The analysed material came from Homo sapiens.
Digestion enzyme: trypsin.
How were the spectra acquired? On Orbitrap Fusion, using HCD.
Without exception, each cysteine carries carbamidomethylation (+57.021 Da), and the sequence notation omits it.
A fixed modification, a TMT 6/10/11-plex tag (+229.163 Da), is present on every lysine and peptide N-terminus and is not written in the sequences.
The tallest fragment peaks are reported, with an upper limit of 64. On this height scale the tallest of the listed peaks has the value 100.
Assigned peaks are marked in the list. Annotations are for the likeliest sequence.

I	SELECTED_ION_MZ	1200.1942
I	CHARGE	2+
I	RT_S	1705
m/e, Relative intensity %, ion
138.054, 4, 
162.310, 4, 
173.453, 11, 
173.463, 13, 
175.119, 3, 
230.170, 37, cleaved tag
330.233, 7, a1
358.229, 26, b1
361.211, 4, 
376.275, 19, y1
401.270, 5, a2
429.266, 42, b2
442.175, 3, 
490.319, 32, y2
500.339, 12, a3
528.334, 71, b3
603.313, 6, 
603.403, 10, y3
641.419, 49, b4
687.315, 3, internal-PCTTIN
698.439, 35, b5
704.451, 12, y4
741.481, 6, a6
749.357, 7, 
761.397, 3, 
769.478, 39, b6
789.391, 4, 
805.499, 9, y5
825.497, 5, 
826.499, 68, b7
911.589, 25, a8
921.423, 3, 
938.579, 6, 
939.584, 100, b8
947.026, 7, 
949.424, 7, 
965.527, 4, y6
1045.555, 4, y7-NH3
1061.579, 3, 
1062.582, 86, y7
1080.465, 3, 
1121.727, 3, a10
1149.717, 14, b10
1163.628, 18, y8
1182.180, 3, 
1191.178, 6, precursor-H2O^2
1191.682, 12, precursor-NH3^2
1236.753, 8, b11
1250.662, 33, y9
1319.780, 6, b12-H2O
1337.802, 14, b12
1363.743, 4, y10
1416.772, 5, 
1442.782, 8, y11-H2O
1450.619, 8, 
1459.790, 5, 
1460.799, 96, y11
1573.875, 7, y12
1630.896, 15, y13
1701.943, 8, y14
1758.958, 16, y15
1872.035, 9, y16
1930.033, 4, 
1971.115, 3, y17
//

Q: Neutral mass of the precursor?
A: 2398.374 Da. Working: subtract the proton mass 1.00728 from the m/z, then multiply by 2.

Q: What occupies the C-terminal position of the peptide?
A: K, that is, lysine.

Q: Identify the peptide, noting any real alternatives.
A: QAVLGAGLPISTPCTTINK
Posterior probability: 99%
Also possible: none found